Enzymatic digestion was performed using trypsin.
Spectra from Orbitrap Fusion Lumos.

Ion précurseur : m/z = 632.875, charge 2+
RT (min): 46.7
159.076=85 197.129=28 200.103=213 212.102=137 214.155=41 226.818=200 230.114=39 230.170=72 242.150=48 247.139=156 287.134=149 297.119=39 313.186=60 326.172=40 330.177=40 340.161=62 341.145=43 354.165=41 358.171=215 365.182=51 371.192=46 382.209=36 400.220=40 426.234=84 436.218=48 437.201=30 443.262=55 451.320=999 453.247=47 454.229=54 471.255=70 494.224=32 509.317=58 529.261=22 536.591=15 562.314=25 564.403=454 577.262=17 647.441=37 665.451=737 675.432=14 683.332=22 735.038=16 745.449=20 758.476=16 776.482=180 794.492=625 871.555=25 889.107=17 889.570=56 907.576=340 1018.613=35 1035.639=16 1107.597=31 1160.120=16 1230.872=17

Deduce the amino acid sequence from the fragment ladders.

Precursor (2+) at m/z 632.875: neutral mass 1263.735 Da.

From a start of water plus a proton (19.018), the y ions read from the C-terminal end:
y1 451.320: +432.302 = K(+304.21)
y2 564.403: +113.083 = L/I
y3 665.451: +101.048 = T
y4 794.492: +129.041 = E
y5 907.576: +113.084 = L/I
y6 1035.639: +128.063 = Q
Gap from the last y ion to MH+: 229.10 = a gap that could be Q + T

b series read N-terminus first; origin at a proton (1.007):
b2 159.076: +158.069 = a gap that could be A + S, or G + T
b3 230.114: +71.038 = A
b4 358.171: +128.057 = Q
b5 471.255: +113.084 = L/I

These steps get as far as <158.069>AQLETLK[+304.2071], leaving the gaps open. I and L are not distinguished.

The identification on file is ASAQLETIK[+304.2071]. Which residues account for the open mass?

158.069: AS, 158.069 by calculation
The whole peptide comes to 1263.736 Da, against 1263.735 measured.

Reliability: secure
Peaks accounted for:
b2: 159.076
int(AQ): 200.103
b3-H2O: 212.102
int(QL-CO): 214.155
b3: 230.114
int(QL): 242.150
int(SAQ): 287.134
int(AQL): 313.186
a4: 330.177
b4-H2O: 340.161
b4-NH3: 341.145
b4: 358.171
int(QLE): 371.192
int(SAQL): 400.220
a5: 443.262
y1: 451.320
b5-H2O: 453.247
b5-NH3: 454.229
b5: 471.255
y6-H2O(2+): 509.317
y2: 564.403
y3-H2O: 647.441
y3: 665.451
b7-H2O: 683.332
y4-H2O: 776.482
y4: 794.492
y5-H2O: 889.570
y5: 907.576
y6-NH3: 1018.613
y6: 1035.639